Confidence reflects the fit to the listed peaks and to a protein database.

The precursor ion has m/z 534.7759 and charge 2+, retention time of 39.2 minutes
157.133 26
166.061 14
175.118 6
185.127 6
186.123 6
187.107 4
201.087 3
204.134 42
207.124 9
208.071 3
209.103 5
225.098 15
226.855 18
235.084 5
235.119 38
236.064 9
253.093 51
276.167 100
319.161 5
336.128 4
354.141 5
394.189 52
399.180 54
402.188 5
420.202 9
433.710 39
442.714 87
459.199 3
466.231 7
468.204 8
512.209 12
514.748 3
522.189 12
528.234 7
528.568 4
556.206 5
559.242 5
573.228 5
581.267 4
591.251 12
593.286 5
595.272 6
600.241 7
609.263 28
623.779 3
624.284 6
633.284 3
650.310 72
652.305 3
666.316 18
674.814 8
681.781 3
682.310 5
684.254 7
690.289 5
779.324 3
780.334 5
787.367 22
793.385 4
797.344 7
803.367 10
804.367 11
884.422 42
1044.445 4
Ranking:
1) AIPHGTTDTR | 99%
Mods: none
Formula: C44H73N15O16
Theoretical neutral mass: 1067.5360 Da
Precursor mass error: +1.2 ppm
Backbone bonds with an ion: 6 of 9
Taxon: Escherichia coli
Cleavage: one end was not made by the enzyme
Peaks accounted for:
m/z 175.118: y1 +R
m/z 276.167: y2 +T
m/z 593.286: y5 +TTD
m/z 650.310: y6 +G
m/z 787.367: y7 +H
m/z 394.189: y7^2+
m/z 884.422: y8 +P
m/z 442.714: y8^2+
m/z 185.127: b2 +AI
m/z 793.385: b8
m/z 633.284: y6-NH3
m/z 433.710: y8-H2O^2+
m/z 157.133: a2
m/z 207.124: internal PH-CO
m/z 235.119: internal PH
m/z 609.263: internal PHGTTD

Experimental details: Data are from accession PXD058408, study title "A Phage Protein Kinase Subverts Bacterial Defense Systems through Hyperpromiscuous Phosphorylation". Species sampled: Escherichia coli. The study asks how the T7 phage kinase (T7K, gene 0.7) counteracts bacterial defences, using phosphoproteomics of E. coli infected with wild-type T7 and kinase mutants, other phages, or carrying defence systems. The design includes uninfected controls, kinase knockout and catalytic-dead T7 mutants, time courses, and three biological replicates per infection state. Conditions of this sample: material: cells. Enzyme: trypsin. Fragmentation: HCD.